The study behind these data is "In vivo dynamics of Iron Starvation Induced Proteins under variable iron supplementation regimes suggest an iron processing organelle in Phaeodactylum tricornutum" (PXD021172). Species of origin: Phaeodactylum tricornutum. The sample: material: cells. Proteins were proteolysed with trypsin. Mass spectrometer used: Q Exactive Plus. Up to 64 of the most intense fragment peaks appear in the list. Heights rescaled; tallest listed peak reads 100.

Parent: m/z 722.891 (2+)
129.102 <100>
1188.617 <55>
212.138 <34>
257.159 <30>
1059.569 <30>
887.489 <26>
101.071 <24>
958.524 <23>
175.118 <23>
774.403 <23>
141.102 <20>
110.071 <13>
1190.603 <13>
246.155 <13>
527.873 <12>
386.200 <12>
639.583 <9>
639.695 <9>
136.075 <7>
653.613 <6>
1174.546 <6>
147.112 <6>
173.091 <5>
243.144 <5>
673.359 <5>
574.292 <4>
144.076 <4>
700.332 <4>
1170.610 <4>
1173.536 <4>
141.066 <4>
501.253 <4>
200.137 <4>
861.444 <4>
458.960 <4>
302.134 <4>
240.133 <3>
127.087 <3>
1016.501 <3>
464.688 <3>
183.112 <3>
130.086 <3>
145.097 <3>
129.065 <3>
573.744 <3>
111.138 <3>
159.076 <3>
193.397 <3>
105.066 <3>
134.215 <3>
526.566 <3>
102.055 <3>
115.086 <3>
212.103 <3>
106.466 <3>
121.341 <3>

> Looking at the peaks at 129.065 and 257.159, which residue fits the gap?
The residue mass of lysine (K) is 128.095, which matches the gap of 128.094.

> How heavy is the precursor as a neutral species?
It is 1443.767 Da, since (m/z − 1.00728) × 2 gives that value.

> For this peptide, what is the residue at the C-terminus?
It is arginine (R).

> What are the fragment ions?
175.12 y1 +R, 246.16 y2 +A, 574.29 y5 +QAE, 673.36 y6 +V, 774.40 y7 +T, 887.49 y8 +L, 958.52 y9 +A, 1059.57 y10 +T, 1188.62 y11 +E, 129.07 b1 +[+57.0215]-A, 257.16 b2 +K, 386.20 b3 +E, 1170.61 y11-18, 240.13 b2-17, 101.07 a1, 145.10 TA-28 internal, 173.09 TA internal, 302.13 ETA internal, 102.06 imm. E

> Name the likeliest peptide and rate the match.
1. [+57.0215]-AKETALTVQAEAR, highly likely, 85%